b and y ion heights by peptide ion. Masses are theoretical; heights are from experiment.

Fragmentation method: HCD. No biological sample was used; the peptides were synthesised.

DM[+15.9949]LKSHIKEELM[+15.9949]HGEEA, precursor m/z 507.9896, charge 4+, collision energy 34
263.070 (600) "b2"
364.673 (188) "b6^2+"
376.154 (126) "b3"
421.215 (169) "b7^2+"
485.263 (207) "b8^2+"
542.266 (251) "b13^3+"
549.784 (124) "b9^2+"
551.935 (96) "y14^3+"
561.273 (663) "b14^3+"
604.287 (1000) "b15^3+"
614.306 (180) "b10^2+"
638.641 (93) "y16^3+"
647.301 (396) "b16^3+"
670.848 (143) "b11^2+"
744.365 (174) "b12^2+"
841.405 (207) "b14^2+"
841.424 (207) "b7"
970.448 (68) "b16^2+"

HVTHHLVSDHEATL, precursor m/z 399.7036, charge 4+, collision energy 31
132.102 (619) "y1"
237.135 (345) "b2"
306.654 (779) "b5^2+"
338.182 (85) "b3"
363.196 (373) "b6^2+"
388.528 (798) "b10^3+"
412.730 (125) "b7^2+"
431.543 (928) "b11^3+"
455.222 (315) "b12^3+"
456.246 (41) "b8^2+"
475.241 (443) "b4"
513.759 (1000) "b9^2+"
582.289 (371) "b10^2+"
612.300 (128) "b5"
1026.512 (116) "b9"

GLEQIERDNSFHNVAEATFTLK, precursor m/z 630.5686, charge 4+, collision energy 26
147.113 (29) "y1"
171.113 (255) "b2"
260.197 (13) "y2"
300.155 (49) "b3"
305.184 (10) "y5^2+"
361.245 (30) "y3"
428.214 (11) "b4"
508.313 (41) "y4"
541.298 (9) "b5"
609.361 (56) "y5"
615.828 (42) "y11^2+"
617.311 (51) "y16^3+"
660.325 (127) "y17^3+"
671.320 (13) "b18^3+"
680.398 (91) "y6"
698.020 (152) "y18^3+"
740.706 (318) "y19^3+"
770.861 (74) "b13^2+"
783.721 (1000) "y20^3+"
789.899 (16) "y14^2+"
809.440 (107) "y7"
820.395 (59) "b14^2+"
821.415 (15) "y21^3+"
847.413 (16) "y15^2+"
855.913 (44) "b15^2+"
880.477 (146) "y8"
920.435 (51) "b16^2+"
955.953 (13) "b17^2+"
979.546 (33) "y9"
1093.589 (57) "y10"

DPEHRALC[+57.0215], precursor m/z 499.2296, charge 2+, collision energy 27
179.048 (212) "y1"
213.087 (43) "b2"
292.133 (27) "y2"
318.148 (7) "b5^2+"
328.668 (54) "y5^2+"
342.130 (35) "b3"
353.667 (47) "b6^2+"
363.170 (5) "y3"
393.190 (45) "y6^2+"
410.209 (129) "b7^2+"
441.716 (1000) "y7^2+"
479.188 (12) "b4"
519.271 (68) "y4"
635.290 (13) "b5"
656.330 (165) "y5"
706.327 (21) "b6"
785.372 (72) "y6"
819.411 (56) "b7"

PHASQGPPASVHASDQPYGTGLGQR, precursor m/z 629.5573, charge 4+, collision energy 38
175.119 (235) "y1"
235.119 (519) "b2"
261.127 (106) "b5^2+"
303.178 (33) "y2"
306.156 (84) "b3"
338.164 (46) "b7^2+"
360.199 (309) "y3"
393.188 (53) "b4"
473.283 (133) "y4"
474.749 (67) "y9^2+"
521.247 (110) "b5"
530.305 (429) "y5"
578.268 (316) "b6"
583.789 (133) "b12^2+"
619.307 (122) "b13^2+"
631.352 (180) "y6"
662.823 (38) "b14^2+"
675.321 (32) "b7"
675.326 (32) "y13^2+"
688.374 (1000) "y7"
720.337 (351) "b15^2+"
784.366 (387) "b16^2+"
851.437 (229) "y8"
930.443 (89) "b10"
948.490 (124) "y9"
1029.511 (86) "b11"

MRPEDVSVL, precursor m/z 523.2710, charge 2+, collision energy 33
132.102 (407) "y1"
231.170 (182) "y2"
288.149 (103) "b2"
315.139 (49) "b5^2+"
408.189 (92) "b7^2+"
514.244 (47) "b4"
629.271 (599) "b5"
728.340 (286) "b6"
815.372 (1000) "b7"
914.440 (379) "b8"

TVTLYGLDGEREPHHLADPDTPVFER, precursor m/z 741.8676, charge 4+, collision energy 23
175.119 (34) "y1"
201.123 (386) "b2"
226.119 (15) "y3^2+"
302.171 (116) "b3"
324.179 (183) "y5^2+"
374.703 (34) "y6^2+"
415.255 (35) "b4"
451.230 (39) "y3"
480.743 (41) "y8^2+"
550.298 (31) "y4"
578.318 (17) "b5"
647.351 (167) "y5"
698.846 (50) "y12^2+"
701.340 (32) "y18^3+"
701.348 (32) "b19^3+"
739.682 (34) "y19^3+"
739.691 (34) "b20^3+"
748.399 (58) "y6"
767.376 (27) "y13^2+"
773.373 (28) "b21^3+"
777.377 (15) "y20^3+"
796.384 (188) "y21^3+"
815.902 (52) "y14^2+"
850.738 (316) "y22^3+"
853.418 (32) "b15^2+"
863.426 (24) "y7"
863.451 (24) "b8"
888.433 (146) "y23^3+"
922.116 (1000) "y24^3+"
960.479 (108) "y8"
1002.992 (52) "b18^2+"
1051.506 (21) "y18^2+"
1051.519 (21) "b19^2+"
1109.020 (31) "y19^2+"
1109.032 (31) "b20^2+"
1146.543 (30) "y10"
1159.556 (43) "b21^2+"

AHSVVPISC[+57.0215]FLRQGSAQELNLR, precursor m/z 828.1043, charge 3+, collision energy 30
175.119 (37) "y1"
209.103 (429) "b2"
296.135 (157) "b3"
395.204 (103) "b4"
494.265 (108) "y9^2+"
494.272 (108) "b5"
515.330 (11) "y4"
889.952 (36) "y15^2+"
946.494 (14) "y16^2+"
987.522 (49) "y9"
995.020 (1000) "y17^2+"
1044.555 (327) "y18^2+"
1094.089 (271) "y19^2+"
1115.580 (14) "y10"
1137.605 (638) "y20^2+"

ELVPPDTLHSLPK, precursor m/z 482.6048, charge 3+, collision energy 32
147.113 (66) "y1"
243.134 (358) "b2"
244.166 (609) "y2"
291.174 (22) "y5^2+"
342.202 (16) "b3"
357.250 (30) "y3"
398.240 (18) "y7^2+"
444.282 (68) "y4"
455.753 (27) "y8^2+"
504.280 (521) "y9^2+"
552.806 (1000) "y10^2+"
581.341 (60) "y5"
602.340 (6) "y11^2+"
694.425 (23) "y6"
795.472 (57) "y7"
910.499 (63) "y8"
1007.552 (218) "y9"
1104.605 (6) "y10"

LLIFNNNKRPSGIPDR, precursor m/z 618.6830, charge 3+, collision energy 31
175.119 (287) "y1"
227.175 (442) "b2"
340.259 (43) "b3"
371.198 (8) "y7^2+"
387.199 (42) "y3"
449.249 (68) "y8^2+"
513.296 (30) "y9^2+"
557.304 (17) "y5"
570.318 (35) "y10^2+"
627.339 (95) "y11^2+"
644.336 (10) "y6"
684.361 (366) "y12^2+"
741.389 (114) "y7"
757.895 (1000) "y13^2+"
814.437 (938) "y14^2+"
840.465 (31) "b15^2+"
870.979 (139) "y15^2+"
897.490 (9) "y8"

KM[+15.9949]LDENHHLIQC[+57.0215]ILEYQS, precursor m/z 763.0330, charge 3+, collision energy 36
106.050 (361) "y1"
195.114 (161) "b3^2+"
234.108 (627) "y2"
504.249 (268) "b4"
511.230 (271) "b8^2+"
567.772 (523) "b9^2+"
624.314 (557) "b10^2+"
688.343 (744) "b11^2+"
768.358 (1000) "b12^2+"
770.882 (204) "y12^2+"
824.900 (724) "b13^2+"
884.393 (262) "b7"
945.964 (195) "b15^2+"
1027.495 (196) "b16^2+"